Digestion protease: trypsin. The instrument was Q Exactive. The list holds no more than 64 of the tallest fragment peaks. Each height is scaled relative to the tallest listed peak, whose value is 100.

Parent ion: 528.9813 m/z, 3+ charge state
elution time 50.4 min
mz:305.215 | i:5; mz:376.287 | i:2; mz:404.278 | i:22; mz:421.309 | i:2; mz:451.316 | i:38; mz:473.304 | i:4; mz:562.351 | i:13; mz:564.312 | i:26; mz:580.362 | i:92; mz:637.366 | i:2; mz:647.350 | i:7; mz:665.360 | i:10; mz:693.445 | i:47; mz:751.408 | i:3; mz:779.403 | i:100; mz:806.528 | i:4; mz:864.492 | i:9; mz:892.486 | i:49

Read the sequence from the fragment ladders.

The precursor ion (m/z 528.9813, charge 3+) has a neutral mass of 1583.922 Da.

Starting from water plus a proton (19.018), the y series reads from the C-terminus:
y1 451.316: +432.298 = K(+304.21)
y2 580.362: +129.046 = E
y3 693.445: +113.083 = L/I
y4 806.528: +113.083 = L/I
Final y -> MH+: 778.40 = residues not identified by this step

b series, read from the N-terminus, beginning at a proton (1.007):
b1 404.278: +403.271 = V with the terminal +304.21
b2 564.312: +160.034 = C(+57.02)
b3 665.360: +101.048 = T
b4 779.403: +114.043 = N
b5 892.486: +113.083 = L/I
Going from the last b ion to the whole peptide (MH+ minus water): 674.43 = residues not identified by this step

Assigned peptide (tmtpro)-VC(cam)TNIIEK(tmtpro), theoretical mass 1583.920 Da. These steps cannot tell L from I.

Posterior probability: 99%
Peak labels: 305.22 [whole tag] | 376.29 [a(1)] | 404.28 [b(1)] | 451.32 [y(1)] | 562.35 [y(2)-H2O] | 564.31 [b(2)] | 580.36 [y(2)] | 637.37 [a(3)] | 647.35 [b(3)-H2O] | 665.36 [b(3)] | 693.45 [y(3)] | 751.41 [a(4)] | 779.40 [b(4)] | 806.53 [y(4)] | 864.49 [a(5)] | 892.49 [b(5)]